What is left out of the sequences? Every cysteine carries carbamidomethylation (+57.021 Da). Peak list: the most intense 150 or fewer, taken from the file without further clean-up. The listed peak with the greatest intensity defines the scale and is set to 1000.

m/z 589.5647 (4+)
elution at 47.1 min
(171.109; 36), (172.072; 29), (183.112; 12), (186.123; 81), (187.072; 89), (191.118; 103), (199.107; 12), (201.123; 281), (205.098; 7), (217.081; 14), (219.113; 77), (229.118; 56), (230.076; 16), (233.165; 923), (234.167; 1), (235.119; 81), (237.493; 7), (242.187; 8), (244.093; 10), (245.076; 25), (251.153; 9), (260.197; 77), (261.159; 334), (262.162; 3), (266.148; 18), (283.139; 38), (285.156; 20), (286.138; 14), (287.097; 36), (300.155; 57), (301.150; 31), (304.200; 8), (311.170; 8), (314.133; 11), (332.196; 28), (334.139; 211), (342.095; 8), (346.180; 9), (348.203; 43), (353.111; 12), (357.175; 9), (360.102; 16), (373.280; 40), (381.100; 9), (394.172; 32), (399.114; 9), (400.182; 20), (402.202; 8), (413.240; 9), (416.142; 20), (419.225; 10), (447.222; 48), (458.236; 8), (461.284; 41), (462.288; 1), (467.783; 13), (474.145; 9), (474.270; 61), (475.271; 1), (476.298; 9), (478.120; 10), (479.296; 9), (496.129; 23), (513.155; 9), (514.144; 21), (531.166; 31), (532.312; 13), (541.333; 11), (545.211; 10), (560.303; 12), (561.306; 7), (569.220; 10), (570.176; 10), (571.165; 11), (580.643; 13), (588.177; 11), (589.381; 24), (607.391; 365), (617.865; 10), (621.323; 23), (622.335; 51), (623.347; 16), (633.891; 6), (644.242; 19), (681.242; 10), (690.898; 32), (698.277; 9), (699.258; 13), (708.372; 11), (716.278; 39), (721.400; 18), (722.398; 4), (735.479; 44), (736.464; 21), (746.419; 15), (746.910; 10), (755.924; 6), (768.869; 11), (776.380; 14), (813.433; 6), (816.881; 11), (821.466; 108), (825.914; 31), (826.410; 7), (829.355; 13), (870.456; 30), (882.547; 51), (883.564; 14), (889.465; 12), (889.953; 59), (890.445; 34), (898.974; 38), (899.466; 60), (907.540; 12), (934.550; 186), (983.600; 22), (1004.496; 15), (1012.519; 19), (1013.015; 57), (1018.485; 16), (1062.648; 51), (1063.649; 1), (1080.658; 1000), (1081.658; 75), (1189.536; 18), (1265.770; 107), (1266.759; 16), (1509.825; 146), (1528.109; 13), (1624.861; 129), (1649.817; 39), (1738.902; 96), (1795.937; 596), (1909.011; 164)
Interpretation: LFADLGNDEN[+0.9840]GKPTFKPHLIK 0.98
Modified residues: deamidation on N10
Mass error: +1.1 ppm
Share of listed intensity explained: 80%
Backbone bonds with an ion: 16 of 20
Protein: DNA ligase (SMACR_00082, A0A8S8ZKB7)
Residues: 487-507
Organism: Sordaria macrospora
Annotation:
260.20 y2+
373.28 y3+
607.39 y5+
304.20 y5++
735.48 y6+
882.55 y7+
983.60 y8+
1080.66 y9+
1265.77 y11+
690.90 y12++
1509.83 y13+
1624.86 y14+
1738.90 y15+
1795.94 y16+
1909.01 y17+
1012.52 y18++
261.16 b2+
332.20 b3+
447.22 b4+
560.30 b5+
242.19 y2-H2O+
1062.65 y9-H2O+
532.31 y9-NH3++
746.42 y13-H2O++
746.91 y13-NH3++
889.47 y16-H2O++
889.95 y16-NH3++
233.17 a2+
419.23 a4+
172.07 internal GN
186.12 internal GK
187.07 internal AD
191.12 internal FA-CO
199.11 internal PT
201.12 internal DL-CO
217.08 internal DE-CO
219.11 internal FA
229.12 internal DL
230.08 internal ND
235.12 internal PH
245.08 internal DE
285.16 internal LGN
286.14 internal DLG
287.10 internal GND
300.16 internal ADL
301.15 internal N[+0.9840]GK
334.14 internal FAD
342.10 internal DEN[+0.9840]-H2O
348.20 internal PHL
357.18 internal ADLG
360.10 internal DEN[+0.9840]
400.18 internal DLGN
416.14 internal GNDE
461.28 internal PHLI
474.15 internal NDEN[+0.9840]
474.27 internal KPTF
476.30 internal KPHL
234.17 a2+ M+1
262.16 b2+ M+1
462.29 internal PHLI M+1
475.27 internal KPTF M+1
561.31 b5+ M+1
1063.65 y9-H2O+ M+1
1081.66 y9+ M+1

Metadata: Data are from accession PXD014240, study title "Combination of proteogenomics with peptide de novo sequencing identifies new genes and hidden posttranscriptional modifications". Species sampled: Sordaria macrospora. Conditions of this sample: strain: R19027 (wild type); genotype: wild type; genome: PRJNA391581; material: mycelium; time: 7 days; medium: BMM liquid medium; method: trypsin digestion, pH 8. Peptides were generated by digestion with trypsin.